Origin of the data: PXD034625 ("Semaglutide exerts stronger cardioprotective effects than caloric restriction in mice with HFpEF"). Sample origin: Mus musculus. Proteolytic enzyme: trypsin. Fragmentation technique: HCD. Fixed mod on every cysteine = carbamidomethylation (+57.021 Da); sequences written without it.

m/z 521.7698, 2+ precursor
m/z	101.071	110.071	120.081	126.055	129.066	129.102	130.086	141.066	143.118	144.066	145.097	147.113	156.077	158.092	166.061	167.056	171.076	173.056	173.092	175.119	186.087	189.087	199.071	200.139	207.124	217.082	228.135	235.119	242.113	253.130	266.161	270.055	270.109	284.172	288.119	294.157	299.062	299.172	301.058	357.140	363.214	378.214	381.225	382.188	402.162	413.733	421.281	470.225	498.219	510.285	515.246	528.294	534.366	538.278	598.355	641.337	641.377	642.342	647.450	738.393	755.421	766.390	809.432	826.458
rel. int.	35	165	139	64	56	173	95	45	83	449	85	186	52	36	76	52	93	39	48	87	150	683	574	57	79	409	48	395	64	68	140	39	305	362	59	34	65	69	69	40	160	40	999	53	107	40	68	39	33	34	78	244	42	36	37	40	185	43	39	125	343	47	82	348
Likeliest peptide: DTANLFPHK (0.99)
Formula: C47H71N13O14 | Backbone bonds with an ion: 7 of 8 | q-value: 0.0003 | Protein match: Ceruloplasmin (Cp, Q61147) | Residues: 668-676 | Protein's organism: Mus musculus | Order taken from the database: D1-T2
Annotation:
* 381.225 = y3
* 189.087 = a2
* 199.071 = b2-H2O
* 217.082 = b2
* 235.119 = internal PH
* 284.172 = y2
* 826.458 = y7
* 755.421 = y6
* 270.109 = b3-H2O
* 528.294 = y4
* 147.113 = y1
* 641.377 = y5
* 129.102 = y1-H2O
* 110.071 = immonium H
* 363.214 = y3-H2O
* 186.087 = internal AN
* 266.161 = y2-H2O
* 120.081 = immonium F
* 738.393 = y6-NH3
* 402.162 = b4
* 130.086 = y1-NH3
* 145.097 = internal TA-CO
* 809.432 = y7-NH3
* 207.124 = internal PH-CO
* 515.246 = b5
* 299.172 = internal ANL
* 288.119 = b3
* 200.139 = internal NL-CO
* 382.188 = internal FPH
* 173.092 = internal TA
* 228.135 = internal NL
* 378.214 = y6 2+
* 413.733 = y7 2+
* 158.092 = internal AN-CO
* 510.285 = y4-H2O
* 498.219 = b5-NH3